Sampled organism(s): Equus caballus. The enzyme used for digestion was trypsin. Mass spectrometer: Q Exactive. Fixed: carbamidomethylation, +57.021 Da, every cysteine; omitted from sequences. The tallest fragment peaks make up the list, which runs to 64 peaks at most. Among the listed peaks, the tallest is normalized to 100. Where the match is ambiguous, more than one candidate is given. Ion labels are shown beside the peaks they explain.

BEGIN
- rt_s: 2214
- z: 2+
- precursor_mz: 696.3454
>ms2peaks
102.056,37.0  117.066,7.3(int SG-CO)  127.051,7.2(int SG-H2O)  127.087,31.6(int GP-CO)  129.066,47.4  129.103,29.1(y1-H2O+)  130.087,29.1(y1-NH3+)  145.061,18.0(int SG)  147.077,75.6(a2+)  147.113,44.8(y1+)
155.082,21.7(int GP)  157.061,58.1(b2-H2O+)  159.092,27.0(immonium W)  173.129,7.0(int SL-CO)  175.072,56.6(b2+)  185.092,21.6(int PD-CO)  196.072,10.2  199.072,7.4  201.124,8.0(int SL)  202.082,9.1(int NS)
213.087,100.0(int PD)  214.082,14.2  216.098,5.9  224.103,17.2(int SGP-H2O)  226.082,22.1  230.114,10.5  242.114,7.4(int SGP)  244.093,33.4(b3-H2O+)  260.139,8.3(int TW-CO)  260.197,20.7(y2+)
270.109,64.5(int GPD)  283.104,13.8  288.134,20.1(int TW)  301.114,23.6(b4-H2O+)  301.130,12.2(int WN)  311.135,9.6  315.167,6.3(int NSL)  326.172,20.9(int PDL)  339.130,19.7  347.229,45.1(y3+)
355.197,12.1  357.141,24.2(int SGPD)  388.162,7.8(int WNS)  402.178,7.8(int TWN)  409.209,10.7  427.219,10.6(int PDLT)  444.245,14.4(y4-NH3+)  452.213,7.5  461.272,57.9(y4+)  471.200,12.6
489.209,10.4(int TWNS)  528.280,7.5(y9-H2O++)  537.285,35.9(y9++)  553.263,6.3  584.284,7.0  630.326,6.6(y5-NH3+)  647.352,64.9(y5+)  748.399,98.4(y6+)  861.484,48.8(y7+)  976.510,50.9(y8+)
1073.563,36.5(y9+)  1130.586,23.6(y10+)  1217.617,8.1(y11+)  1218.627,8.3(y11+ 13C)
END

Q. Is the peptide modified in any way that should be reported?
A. No modifications to list.

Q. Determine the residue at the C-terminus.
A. Lysine, symbol K.

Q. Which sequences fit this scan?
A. SSSGPDLTWNSLK
Estimated probability: 99%